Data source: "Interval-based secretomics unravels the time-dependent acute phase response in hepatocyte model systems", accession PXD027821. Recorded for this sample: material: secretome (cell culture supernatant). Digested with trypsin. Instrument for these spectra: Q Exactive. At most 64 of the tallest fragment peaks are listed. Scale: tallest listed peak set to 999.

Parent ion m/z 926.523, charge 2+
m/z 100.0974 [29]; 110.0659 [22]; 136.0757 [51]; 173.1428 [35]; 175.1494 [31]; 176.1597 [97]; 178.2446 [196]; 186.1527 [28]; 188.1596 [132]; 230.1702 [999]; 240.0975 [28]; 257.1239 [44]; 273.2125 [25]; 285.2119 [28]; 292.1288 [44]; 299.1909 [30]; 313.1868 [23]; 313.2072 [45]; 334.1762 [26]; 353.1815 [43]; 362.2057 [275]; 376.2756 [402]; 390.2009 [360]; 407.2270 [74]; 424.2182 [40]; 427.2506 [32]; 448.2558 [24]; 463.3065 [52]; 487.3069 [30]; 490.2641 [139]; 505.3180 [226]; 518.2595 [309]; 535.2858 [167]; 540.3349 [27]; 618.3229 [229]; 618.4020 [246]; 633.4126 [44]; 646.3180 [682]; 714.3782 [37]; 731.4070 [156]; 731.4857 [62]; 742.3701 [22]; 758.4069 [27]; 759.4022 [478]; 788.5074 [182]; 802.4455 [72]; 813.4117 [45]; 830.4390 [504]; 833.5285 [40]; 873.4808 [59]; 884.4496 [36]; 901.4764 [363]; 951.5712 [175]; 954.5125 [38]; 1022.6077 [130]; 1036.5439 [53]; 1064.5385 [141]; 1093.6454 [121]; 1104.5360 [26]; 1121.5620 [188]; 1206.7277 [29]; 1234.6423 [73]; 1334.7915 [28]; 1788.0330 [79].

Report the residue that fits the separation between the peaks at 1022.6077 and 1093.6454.
For a gap of 71.0377, the match is alanine (A), with residue mass 71.0371.

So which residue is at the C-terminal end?
Lysine, written K.

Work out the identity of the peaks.
136.08 Imm-Y, 230.17 cleaved tag, 257.12 int QQ, 292.13 int AYG, 313.19 int QLA, 334.18 int YGI, 362.21 a1, 376.28 y1, 390.20 b1, 487.31 y2-H2O, 490.26 a2, 505.32 y2, 518.26 b2, 618.32 a3, 618.40 y3, 646.32 b3, 731.41 a4, 731.49 y4, 742.37 b4-NH3, 759.40 b4, 788.51 y5, 802.45 a5, 813.41 b5-NH3, 830.44 b5, 873.48 a6, 884.45 b6-NH3, 901.48 b6, 951.57 y6, 1022.61 y7, 1036.54 a7, 1064.54 b7, 1093.65 y8, 1104.54 b8-NH3, 1121.56 b8, 1206.73 y9, 1234.64 b9, 1334.79 y10

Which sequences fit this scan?
[TMT6plex]-C[Carbamidomethyl]QQLAAYGILEK[TMT6plex]
Match confidence: confident

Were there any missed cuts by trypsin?
Zero.